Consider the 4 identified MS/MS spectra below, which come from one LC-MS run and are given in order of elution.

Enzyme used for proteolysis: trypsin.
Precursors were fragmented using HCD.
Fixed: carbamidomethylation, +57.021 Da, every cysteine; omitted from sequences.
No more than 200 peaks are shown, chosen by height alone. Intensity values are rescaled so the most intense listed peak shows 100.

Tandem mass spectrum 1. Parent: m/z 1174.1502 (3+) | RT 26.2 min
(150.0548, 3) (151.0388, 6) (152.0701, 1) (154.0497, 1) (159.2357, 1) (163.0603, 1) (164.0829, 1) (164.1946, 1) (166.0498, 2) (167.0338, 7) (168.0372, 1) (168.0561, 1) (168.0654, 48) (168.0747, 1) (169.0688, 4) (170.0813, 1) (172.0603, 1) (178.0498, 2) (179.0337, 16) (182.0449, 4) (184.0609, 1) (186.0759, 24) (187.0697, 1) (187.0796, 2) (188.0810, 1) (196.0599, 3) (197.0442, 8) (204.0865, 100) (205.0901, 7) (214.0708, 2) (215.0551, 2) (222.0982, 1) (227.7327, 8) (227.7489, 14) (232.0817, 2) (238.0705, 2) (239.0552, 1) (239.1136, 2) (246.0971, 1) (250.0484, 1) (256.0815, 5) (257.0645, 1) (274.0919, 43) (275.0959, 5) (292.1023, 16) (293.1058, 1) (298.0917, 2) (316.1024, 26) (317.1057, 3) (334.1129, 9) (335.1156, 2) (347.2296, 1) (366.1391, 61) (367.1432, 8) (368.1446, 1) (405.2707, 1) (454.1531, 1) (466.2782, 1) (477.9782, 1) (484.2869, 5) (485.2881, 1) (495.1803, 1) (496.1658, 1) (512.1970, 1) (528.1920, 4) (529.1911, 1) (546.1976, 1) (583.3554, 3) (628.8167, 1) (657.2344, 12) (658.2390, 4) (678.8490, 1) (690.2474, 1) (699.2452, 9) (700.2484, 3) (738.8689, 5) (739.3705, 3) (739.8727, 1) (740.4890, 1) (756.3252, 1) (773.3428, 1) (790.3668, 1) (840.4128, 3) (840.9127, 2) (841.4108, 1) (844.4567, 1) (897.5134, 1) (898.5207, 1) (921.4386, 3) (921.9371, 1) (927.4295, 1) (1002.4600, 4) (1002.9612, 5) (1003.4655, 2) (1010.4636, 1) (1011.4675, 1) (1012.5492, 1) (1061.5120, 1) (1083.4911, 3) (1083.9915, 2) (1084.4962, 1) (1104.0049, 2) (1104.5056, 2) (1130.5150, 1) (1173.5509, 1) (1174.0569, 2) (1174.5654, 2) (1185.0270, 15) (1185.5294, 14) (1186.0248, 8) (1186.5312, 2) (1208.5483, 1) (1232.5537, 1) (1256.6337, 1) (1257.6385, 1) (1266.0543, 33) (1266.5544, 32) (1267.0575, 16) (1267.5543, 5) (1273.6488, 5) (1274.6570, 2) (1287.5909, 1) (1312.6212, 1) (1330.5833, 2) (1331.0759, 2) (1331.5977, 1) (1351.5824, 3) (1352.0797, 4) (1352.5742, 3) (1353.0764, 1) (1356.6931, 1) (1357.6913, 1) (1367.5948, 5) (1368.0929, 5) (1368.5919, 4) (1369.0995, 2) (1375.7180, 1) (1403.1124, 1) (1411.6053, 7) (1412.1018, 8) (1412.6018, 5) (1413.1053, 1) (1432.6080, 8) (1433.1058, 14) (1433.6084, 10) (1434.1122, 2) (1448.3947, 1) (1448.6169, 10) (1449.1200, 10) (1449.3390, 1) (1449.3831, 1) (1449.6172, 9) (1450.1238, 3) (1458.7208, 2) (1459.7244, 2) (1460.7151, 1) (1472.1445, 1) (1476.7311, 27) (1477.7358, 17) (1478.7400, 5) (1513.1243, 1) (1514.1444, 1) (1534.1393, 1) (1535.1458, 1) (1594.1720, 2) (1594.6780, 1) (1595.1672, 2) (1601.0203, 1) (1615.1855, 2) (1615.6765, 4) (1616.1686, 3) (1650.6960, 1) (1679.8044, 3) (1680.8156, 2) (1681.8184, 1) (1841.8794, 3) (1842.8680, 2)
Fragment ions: 484.2869 = y4+ | 583.3554 = y5+ | 897.5134 = y8+ | 1012.5492 = y9+ | 466.2782 = y4-H2O+ | 168.0654 = oxonium HexNAc-2H2O | 186.0759 = oxonium HexNAc-H2O | 204.0865 = oxonium HexNAc | 274.0919 = oxonium NeuAc-H2O | 292.1023 = oxonium NeuAc | 366.1391 = oxonium HexHexNAc | 528.1920 = oxonium Hex2HexNAc | 657.2344 = oxonium HexHexNAcNeuAc | 738.8689 = Y1++ | 840.4128 = Y2++ | 921.4386 = Y3++ | 1002.4600 = Y4++ | 1083.4911 = Y5++ | 1273.6488 = Y0+ | 1476.7311 = Y1+ | 1679.8044 = Y2+ | 1841.8794 = Y3+ | 239.1136 = internal-HT | 169.0688 = oxonium HexNAc-2H2O M+1 | 187.0796 = oxonium HexNAc-H2O M+1 | 188.0810 = oxonium HexNAc-H2O M+2 | 205.0901 = oxonium HexNAc M+1 | 275.0959 = oxonium NeuAc-H2O M+1 | 293.1058 = oxonium NeuAc M+1 | 367.1432 = oxonium HexHexNAc M+1 | 368.1446 = oxonium HexHexNAc M+2 | 485.2881 = y4+ M+1 | 529.1911 = oxonium Hex2HexNAc M+1 | 658.2390 = oxonium HexHexNAcNeuAc M+1 | 739.3705 = Y1++ M+1 | 739.8727 = Y1++ M+2 | 840.9127 = Y2++ M+1 | 841.4108 = Y2++ M+2 | 898.5207 = y8+ M+1 | 921.9371 = Y3++ M+1 | 1002.9612 = Y4++ M+1 | 1003.4655 = Y4++ M+2 | 1083.9915 = Y5++ M+1 | 1084.4962 = Y5++ M+2 | 1274.6570 = Y0+ M+1 | 1477.7358 = Y1+ M+1 | 1478.7400 = Y1+ M+2 | 1680.8156 = Y2+ M+1 | 1681.8184 = Y2+ M+2 | 1842.8680 = Y3+ M+1
Plausible peptides:
1. FN[Glycan:HexNAc5Hex4NeuAc2]DTNVVHTVK isolated at M+1, probability 90%
Order taken from the database: F1-N2, T4-V6, H8-K11

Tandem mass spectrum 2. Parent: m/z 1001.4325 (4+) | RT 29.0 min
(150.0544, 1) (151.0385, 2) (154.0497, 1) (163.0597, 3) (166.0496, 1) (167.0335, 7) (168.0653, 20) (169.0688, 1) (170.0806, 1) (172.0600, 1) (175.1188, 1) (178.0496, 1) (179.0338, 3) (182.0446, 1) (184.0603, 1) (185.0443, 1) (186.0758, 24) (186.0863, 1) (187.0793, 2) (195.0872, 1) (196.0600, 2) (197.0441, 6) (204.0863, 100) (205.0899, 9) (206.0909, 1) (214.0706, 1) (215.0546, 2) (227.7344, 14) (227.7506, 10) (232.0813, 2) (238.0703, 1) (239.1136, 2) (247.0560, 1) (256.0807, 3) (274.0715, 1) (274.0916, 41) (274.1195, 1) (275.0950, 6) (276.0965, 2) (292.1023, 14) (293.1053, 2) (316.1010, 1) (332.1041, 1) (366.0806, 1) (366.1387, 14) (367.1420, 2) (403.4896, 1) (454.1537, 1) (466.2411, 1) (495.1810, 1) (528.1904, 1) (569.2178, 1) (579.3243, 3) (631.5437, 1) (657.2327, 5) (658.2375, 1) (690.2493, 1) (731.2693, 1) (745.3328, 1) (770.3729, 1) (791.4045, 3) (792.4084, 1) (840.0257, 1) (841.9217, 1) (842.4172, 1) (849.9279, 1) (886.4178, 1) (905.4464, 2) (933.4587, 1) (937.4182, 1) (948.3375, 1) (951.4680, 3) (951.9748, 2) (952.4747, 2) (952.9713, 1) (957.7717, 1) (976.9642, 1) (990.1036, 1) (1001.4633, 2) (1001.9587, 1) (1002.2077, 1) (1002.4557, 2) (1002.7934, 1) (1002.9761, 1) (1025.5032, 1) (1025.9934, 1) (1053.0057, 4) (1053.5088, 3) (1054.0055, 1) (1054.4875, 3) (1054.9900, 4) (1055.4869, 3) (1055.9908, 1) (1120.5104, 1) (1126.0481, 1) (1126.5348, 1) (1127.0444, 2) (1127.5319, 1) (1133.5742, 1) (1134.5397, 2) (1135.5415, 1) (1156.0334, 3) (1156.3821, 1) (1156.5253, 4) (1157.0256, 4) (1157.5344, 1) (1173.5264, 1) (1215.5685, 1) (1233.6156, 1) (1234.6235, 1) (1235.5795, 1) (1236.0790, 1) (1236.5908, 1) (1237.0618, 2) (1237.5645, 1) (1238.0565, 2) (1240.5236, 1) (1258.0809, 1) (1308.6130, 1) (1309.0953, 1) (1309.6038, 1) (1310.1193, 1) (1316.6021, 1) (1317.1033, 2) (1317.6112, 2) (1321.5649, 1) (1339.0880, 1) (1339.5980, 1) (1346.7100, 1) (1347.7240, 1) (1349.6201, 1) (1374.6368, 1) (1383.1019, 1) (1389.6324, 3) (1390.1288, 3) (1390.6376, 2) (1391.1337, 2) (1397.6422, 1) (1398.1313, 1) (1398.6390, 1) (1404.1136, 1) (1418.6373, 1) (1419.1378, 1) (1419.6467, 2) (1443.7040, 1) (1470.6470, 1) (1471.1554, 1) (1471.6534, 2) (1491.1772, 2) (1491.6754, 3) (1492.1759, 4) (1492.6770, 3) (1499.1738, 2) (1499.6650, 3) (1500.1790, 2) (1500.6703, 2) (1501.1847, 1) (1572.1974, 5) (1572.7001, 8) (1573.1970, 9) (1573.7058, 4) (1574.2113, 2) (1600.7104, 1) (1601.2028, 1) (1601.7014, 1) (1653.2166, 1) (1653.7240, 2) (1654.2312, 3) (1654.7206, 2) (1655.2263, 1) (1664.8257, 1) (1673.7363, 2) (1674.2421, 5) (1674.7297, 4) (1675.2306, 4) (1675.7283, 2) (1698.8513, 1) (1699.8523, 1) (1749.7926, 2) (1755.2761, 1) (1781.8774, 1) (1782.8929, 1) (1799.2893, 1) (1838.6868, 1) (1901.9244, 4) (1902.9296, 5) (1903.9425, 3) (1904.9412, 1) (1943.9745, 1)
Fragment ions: 175.1188 = y1+ | 579.3243 = y4+ | 791.4045 = y6+ | 905.4464 = y7+ | 1346.7100 = y11+ | 239.1136 = b2+ | 1233.6156 = b11+ | 168.0653 = oxonium HexNAc-2H2O | 186.0758 = oxonium HexNAc-H2O | 204.0863 = oxonium HexNAc | 274.0916 = oxonium NeuAc-H2O | 292.1023 = oxonium NeuAc | 366.1387 = oxonium HexHexNAc | 657.2327 = oxonium HexHexNAcNeuAc | 951.4680 = Y1++ | 1053.0057 = Y2++ | 1126.0481 = Y2+Fuc++ | 1698.8513 = Y0+ | 1901.9244 = Y1+ | 466.2411 = internal-HNLT | 169.0688 = oxonium HexNAc-2H2O M+1 | 187.0793 = oxonium HexNAc-H2O M+1 | 205.0899 = oxonium HexNAc M+1 | 206.0909 = oxonium HexNAc M+2 | 275.0950 = oxonium NeuAc-H2O M+1 | 276.0965 = oxonium NeuAc-H2O M+2 | 293.1053 = oxonium NeuAc M+1 | 367.1420 = oxonium HexHexNAc M+1 | 658.2375 = oxonium HexHexNAcNeuAc M+1 | 792.4084 = y6+ M+1 | 951.9748 = Y1++ M+1 | 952.4747 = Y1++ M+2 | 952.9713 = Y1++ M+3 | 1053.5088 = Y2++ M+1 | 1054.0055 = Y2++ M+2 | 1234.6235 = b11+ M+1 | 1347.7240 = y11+ M+1 | 1699.8523 = Y0+ M+1 | 1902.9296 = Y1+ M+1 | 1903.9425 = Y1+ M+2 | 1904.9412 = Y1+ M+3
Plausible peptides:
1. THNLTNLNPDLQYR with an N-glycan of about 2304 Da, composition not settled, probability 90%

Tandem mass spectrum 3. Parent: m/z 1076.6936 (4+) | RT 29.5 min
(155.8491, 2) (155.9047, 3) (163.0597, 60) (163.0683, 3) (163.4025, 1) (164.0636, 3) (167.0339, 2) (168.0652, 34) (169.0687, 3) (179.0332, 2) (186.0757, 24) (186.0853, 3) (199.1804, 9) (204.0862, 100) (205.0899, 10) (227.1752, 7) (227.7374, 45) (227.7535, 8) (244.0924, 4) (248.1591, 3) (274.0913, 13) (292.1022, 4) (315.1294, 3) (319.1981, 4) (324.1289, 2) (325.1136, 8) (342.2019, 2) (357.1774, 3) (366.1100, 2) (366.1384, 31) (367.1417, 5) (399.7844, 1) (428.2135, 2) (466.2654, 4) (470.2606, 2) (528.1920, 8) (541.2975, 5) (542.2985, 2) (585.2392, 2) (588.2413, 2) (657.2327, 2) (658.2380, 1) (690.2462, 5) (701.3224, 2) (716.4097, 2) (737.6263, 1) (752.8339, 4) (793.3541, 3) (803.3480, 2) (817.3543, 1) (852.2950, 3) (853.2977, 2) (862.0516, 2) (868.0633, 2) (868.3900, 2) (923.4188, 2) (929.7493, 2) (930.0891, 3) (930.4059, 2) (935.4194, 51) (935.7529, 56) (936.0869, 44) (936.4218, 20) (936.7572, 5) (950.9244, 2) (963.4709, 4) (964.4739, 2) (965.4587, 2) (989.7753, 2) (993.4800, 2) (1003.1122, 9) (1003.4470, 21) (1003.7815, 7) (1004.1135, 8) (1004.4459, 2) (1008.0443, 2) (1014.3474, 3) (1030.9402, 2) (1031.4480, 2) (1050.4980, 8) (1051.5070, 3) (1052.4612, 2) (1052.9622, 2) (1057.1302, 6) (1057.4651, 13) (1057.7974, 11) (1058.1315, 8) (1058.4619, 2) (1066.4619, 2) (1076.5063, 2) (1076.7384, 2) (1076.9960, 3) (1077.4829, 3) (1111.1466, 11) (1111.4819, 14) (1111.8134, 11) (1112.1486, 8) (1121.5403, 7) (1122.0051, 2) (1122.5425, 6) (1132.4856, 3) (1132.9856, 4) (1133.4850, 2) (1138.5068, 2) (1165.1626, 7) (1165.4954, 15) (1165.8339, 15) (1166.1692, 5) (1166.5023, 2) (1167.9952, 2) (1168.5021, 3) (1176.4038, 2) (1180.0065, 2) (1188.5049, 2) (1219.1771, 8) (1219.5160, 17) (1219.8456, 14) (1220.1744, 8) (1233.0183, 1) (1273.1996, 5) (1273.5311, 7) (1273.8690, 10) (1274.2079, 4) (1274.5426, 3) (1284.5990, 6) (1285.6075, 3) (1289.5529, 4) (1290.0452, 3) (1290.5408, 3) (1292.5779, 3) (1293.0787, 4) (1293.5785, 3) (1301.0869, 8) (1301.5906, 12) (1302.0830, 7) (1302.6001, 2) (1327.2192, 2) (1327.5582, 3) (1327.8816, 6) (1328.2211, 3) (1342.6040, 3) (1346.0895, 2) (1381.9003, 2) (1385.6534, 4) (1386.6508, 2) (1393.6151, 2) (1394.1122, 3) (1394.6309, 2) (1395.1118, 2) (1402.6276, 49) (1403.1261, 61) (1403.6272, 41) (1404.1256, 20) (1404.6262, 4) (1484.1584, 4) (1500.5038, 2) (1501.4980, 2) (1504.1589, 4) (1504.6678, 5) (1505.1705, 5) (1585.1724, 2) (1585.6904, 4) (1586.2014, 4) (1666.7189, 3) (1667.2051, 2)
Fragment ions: 248.1591 = y2+ | 319.1981 = y3+ | 466.2654 = y4+ | 716.4097 = y6+ | 963.4709 = y8+ | 1050.4980 = y9+ | 1121.5403 = y10+ | 1284.5990 = y11+ | 1385.6534 = y12+ | 950.9244 = y17++ | 1030.9402 = y18++ | 1066.4619 = y19++ | 227.1752 = b2+ | 342.2019 = b3+ | 470.2606 = b4+ | 541.2975 = b5+ | 701.3224 = b6+ | 199.1804 = a2+ | 168.0652 = oxonium HexNAc-2H2O | 186.0757 = oxonium HexNAc-H2O | 204.0862 = oxonium HexNAc | 366.1384 = oxonium HexHexNAc | 528.1920 = oxonium Hex2HexNAc | 935.4194 = Y1+++ | 1003.1122 = Y2+++ | 1057.1302 = Y3+++ | 1111.1466 = Y4+++ | 1165.1626 = Y5+++ | 1301.0869 = Y0++ | 1402.6276 = Y1++ | 1504.1589 = Y2++ | 244.0924 = internal-DQ | 315.1294 = internal-DQA | 357.1774 = internal-LDQ | 428.2135 = internal-LDQA | 169.0687 = oxonium HexNAc-2H2O M+1 | 205.0899 = oxonium HexNAc M+1 | 367.1417 = oxonium HexHexNAc M+1 | 542.2985 = b5+ M+1 | 935.7529 = Y1+++ M+1 | 936.0869 = Y1+++ M+2 | 936.4218 = Y1+++ M+3 | 964.4739 = y8+ M+1 | 1003.4470 = Y2+++ M+1 | 1003.7815 = Y2+++ M+2 | 1004.1135 = Y2+++ M+3 | 1031.4480 = y18++ M+1 | 1051.5070 = y9+ M+1 | 1057.4651 = Y3+++ M+1 | 1057.7974 = Y3+++ M+2 | 1058.1315 = Y3+++ M+3 | 1111.4819 = Y4+++ M+1 | 1111.8134 = Y4+++ M+2 | 1112.1486 = Y4+++ M+3 | 1122.5425 = y10+ M+1 | 1165.4954 = Y5+++ M+1 | 1165.8339 = Y5+++ M+2 | 1166.1692 = Y5+++ M+3 | 1285.6075 = y11+ M+1 | 1301.5906 = Y0++ M+1 | 1302.0830 = Y0++ M+2 | 1386.6508 = y12+ M+1 | 1403.1261 = Y1++ M+1 | 1403.6272 = Y1++ M+2 | 1404.1256 = Y1++ M+3 | 1504.6678 = Y2++ M+1 | 1505.1705 = Y2++ M+2
Plausible peptides:
1. ILDQACGTDNQTYASSCHLFATK plus an N-glycan near 1703 Da; its composition is open, probability 90%

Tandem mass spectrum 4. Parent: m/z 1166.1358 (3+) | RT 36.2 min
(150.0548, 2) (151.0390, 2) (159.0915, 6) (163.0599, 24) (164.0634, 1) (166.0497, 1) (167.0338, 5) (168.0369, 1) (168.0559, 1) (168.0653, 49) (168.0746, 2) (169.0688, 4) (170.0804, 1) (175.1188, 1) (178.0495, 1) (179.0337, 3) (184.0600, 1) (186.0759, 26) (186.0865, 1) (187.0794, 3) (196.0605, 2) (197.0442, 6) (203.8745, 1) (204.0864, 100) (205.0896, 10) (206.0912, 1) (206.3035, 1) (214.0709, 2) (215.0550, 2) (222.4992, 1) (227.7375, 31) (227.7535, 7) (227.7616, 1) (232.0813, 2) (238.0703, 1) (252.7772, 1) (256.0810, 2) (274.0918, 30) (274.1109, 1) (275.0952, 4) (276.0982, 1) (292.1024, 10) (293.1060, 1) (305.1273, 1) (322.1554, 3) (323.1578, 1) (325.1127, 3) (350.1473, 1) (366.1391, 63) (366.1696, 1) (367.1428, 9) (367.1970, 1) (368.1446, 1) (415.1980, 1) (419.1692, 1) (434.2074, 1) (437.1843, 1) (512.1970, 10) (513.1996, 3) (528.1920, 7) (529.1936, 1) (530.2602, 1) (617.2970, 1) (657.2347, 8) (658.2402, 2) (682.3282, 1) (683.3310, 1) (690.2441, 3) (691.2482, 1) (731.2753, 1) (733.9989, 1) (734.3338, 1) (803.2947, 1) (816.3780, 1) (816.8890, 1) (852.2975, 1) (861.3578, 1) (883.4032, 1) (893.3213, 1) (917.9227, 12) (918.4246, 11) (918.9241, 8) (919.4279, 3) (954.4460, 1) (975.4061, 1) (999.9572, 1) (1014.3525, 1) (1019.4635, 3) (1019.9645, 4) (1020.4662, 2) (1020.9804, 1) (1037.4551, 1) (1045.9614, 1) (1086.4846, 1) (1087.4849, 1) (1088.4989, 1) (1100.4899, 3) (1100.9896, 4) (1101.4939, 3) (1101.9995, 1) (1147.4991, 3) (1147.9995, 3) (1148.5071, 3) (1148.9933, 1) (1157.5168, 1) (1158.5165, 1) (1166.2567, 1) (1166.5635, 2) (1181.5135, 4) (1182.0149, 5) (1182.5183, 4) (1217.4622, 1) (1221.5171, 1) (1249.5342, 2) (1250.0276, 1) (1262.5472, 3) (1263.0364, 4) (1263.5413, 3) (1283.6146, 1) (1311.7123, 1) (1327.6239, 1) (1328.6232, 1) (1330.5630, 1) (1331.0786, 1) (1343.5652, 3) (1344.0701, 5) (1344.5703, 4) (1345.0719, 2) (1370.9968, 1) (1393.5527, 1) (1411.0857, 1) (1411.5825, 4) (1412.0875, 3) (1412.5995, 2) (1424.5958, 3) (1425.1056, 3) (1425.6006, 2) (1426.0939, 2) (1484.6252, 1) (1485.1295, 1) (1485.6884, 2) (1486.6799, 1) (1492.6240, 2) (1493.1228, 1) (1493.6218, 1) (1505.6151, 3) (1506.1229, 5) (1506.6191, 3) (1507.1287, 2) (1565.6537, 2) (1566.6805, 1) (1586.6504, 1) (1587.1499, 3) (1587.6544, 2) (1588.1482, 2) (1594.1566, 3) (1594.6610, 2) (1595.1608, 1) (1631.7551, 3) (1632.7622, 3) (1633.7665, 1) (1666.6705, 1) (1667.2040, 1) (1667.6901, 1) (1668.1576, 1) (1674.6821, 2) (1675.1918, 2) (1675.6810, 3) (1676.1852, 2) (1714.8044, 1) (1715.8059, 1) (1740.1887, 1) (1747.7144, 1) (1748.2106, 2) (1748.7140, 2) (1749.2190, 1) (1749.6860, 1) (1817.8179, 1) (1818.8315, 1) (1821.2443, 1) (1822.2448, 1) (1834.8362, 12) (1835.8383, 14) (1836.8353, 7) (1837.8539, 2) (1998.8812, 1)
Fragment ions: 175.1188 = y1+ | 682.3282 = y5+ | 350.1473 = b2+ | 1019.4635 = b10-H2O+ | 322.1554 = a2+ | 168.0653 = oxonium HexNAc-2H2O | 186.0759 = oxonium HexNAc-H2O | 204.0864 = oxonium HexNAc | 366.1391 = oxonium HexHexNAc | 528.1920 = oxonium Hex2HexNAc | 917.9227 = Y1++ | 1100.4899 = Y3++ | 1181.5135 = Y4++ | 1262.5472 = Y5++ | 1631.7551 = Y0+ | 1834.8362 = Y1+ | 159.0915 = immonium W | 169.0688 = oxonium HexNAc-2H2O M+1 | 187.0794 = oxonium HexNAc-H2O M+1 | 205.0896 = oxonium HexNAc M+1 | 206.0912 = oxonium HexNAc M+2 | 323.1578 = a2+ M+1 | 367.1428 = oxonium HexHexNAc M+1 | 368.1446 = oxonium HexHexNAc M+2 | 529.1936 = oxonium Hex2HexNAc M+1 | 683.3310 = y5+ M+1 | 918.4246 = Y1++ M+1 | 918.9241 = Y1++ M+2 | 919.4279 = Y1++ M+3 | 1020.4662 = b10-H2O+ M+1 | 1100.9896 = Y3++ M+1 | 1101.4939 = Y3++ M+2 | 1101.9995 = Y3++ M+3 | 1182.0149 = Y4++ M+1 | 1182.5183 = Y4++ M+2 | 1632.7622 = Y0+ M+1 | 1633.7665 = Y0+ M+2 | 1835.8383 = Y1+ M+1 | 1836.8353 = Y1+ M+2 | 1837.8539 = Y1+ M+3
Plausible peptides:
1. WYSAGLASNSSWFR with an N-glycan of about 1865 Da, composition not settled, probability 90%